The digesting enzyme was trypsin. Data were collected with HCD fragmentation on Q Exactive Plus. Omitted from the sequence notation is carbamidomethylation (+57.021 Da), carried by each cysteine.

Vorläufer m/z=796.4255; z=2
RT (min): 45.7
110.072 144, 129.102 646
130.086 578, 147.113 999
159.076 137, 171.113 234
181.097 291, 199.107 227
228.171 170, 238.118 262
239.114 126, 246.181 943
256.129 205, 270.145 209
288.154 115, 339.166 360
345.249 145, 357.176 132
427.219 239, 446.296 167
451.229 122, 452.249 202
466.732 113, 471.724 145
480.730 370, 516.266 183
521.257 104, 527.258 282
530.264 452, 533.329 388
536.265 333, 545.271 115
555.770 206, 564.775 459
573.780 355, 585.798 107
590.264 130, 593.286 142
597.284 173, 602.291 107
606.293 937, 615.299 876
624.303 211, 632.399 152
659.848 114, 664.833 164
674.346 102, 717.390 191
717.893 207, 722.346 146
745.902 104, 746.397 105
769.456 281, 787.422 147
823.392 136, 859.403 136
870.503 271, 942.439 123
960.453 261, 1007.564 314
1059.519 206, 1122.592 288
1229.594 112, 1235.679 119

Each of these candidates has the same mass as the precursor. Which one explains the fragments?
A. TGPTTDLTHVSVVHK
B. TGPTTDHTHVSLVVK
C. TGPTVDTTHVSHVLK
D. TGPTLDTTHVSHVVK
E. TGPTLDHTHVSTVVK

Option E: TGPTLDHTHVSTVVK.

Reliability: firm, 99%
Peak annotations: {"y1": 147.113, "y2": 246.181, "b12-H2O++": 615.299, "y1-H2O": 129.102, "y1-NH3": 130.086, "b11-H2O++": 564.775, "b10++": 530.264, "y5": 533.329, "b9++": 480.730, "b4-H2O": 339.166, "b11++": 573.780, "y9": 1007.564, "PT-H2O internal": 181.097, "y10": 1122.592, "y7": 769.456, "y8": 870.503, "b3-H2O": 238.118, "b9": 960.453, "PTLD internal": 427.219, "PT-CO internal": 171.113, "PT internal": 199.107, "b12++": 624.303, "VST-H2O internal": 270.145, "y13++ isotope": 717.893, "b10": 1059.519, "b3": 256.129, "b5-H2O": 452.249, "y13++": 717.390, "y2-H2O": 228.171, "y4": 446.296, "b13-H2O++": 664.833, "y6": 632.399, "precursor-H2O++": 787.422, "b7": 722.346, "y3": 345.249, "b9-H2O++": 471.724, "Imm-H": 110.072, "b2": 159.076, "b8": 823.392, "b4": 357.176, "HT internal": 239.114, "b9-H2O": 942.439, "y11": 1235.679, "VST internal": 288.154, "b12-H2O": 1229.594, "y14++ isotope": 746.397, "y14++": 745.902, "b10-H2O++": 521.257}